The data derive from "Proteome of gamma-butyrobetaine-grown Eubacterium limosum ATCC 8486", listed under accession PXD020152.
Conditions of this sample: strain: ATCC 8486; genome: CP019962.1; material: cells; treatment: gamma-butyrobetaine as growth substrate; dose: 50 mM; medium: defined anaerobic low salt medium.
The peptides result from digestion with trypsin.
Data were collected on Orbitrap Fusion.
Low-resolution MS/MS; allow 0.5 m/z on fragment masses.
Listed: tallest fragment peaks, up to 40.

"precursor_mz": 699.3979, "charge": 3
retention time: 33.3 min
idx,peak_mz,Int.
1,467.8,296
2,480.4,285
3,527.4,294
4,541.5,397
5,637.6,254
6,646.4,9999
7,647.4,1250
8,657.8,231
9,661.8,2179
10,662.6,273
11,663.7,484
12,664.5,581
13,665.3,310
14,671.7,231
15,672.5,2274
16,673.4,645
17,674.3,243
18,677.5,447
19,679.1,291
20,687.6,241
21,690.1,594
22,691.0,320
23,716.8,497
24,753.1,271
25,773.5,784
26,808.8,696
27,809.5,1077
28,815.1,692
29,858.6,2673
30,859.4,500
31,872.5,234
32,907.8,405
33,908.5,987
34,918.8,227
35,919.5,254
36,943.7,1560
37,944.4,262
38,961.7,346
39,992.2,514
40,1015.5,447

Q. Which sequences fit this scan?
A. LPAVVAINRFPLDTEAELK
Reliability: confident
Close rivals: nothing close

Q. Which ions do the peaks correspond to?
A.
b9^2 467.8
b5 480.4
b10^2 541.5
b12^2 646.4
y18^3 661.8
b7 664.5
b7 M+1 665.3
y6-H2O 672.5
y13^2 773.5
y15^2 858.6
y16^2 908.5
y17^2 943.7
y18^2 992.2
y9 1015.5

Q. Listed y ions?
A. y9, y13, y15, y16, y17 and y18.